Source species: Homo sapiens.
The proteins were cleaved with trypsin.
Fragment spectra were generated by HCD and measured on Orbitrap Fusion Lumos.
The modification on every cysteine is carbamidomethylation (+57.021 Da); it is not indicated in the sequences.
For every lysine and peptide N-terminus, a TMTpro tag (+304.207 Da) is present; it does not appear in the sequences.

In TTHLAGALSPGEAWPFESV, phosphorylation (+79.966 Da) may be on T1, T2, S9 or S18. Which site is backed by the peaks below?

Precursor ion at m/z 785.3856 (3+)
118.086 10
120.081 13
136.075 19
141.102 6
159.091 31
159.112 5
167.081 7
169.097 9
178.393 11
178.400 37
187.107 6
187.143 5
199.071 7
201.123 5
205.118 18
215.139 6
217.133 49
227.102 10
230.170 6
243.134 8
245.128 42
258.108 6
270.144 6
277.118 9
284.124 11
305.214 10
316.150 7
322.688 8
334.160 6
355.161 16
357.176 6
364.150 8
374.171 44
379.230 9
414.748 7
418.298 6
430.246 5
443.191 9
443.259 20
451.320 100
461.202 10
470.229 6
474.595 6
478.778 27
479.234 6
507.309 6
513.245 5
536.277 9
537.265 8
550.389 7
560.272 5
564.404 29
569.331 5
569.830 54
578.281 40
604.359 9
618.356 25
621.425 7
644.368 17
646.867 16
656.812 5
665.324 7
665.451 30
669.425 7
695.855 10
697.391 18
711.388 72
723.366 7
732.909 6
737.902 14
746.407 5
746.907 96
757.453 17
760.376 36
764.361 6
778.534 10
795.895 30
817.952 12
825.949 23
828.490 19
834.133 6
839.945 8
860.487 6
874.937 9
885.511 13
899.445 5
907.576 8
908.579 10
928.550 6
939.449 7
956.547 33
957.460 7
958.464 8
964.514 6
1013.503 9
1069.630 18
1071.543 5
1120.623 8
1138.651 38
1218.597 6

S9 carries the modification: TTHLAGALS(+79.97)PGEAWPFESV. Localization to S9 is in line with b6²⁺ at 443.259, b7²⁺ at 478.778 and b7 at 956.547; localization to T2 is not. The observation of b6²⁺ at 443.259, b7²⁺ at 478.778 and b7 at 956.547 is consistent with S9 and inconsistent with T1. S9 fits y5 at 578.281, b12²⁺ at 760.376 and b13²⁺ at 795.895; the alternative, S18, fails to.

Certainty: 99%
Identified fragments: 118.086 y1 | 205.118 y2 | 334.160 y3 | 578.281 y5 | 764.361 y6 | 507.309 b2 | 644.368 b3 | 322.688 b3²⁺ | 757.453 b4 | 379.230 b4²⁺ | 828.490 b5 | 414.748 b5²⁺ | 885.511 b6 | 443.259 b6²⁺ | 956.547 b7 | 478.778 b7²⁺ | 1069.630 b8 | 695.855 b11²⁺ | 760.376 b12²⁺ | 795.895 b13²⁺ | 187.107 y2-H2O | 316.150 y3-H2O | 560.272 y5-H2O | 1138.651 b9-H3PO4 | 569.830 b9-H3PO4²⁺ | 618.356 b10-H3PO4²⁺ | 646.867 b11-H3PO4²⁺ | 711.388 b12-H3PO4²⁺ | 746.907 b13-H3PO4²⁺ | 839.945 b14-H3PO4²⁺ | 928.550 a7 | 217.133 int. PF-CO | 245.128 int. PF | 258.108 int. GEA | 277.118 int. FE | 284.124 int. PGE | 355.161 int. PGEA | 364.150 int. FES | 374.171 int. PFE | 461.202 int. PFES | 120.081 Imm-F | 159.091 Imm-W | 305.214 intact tag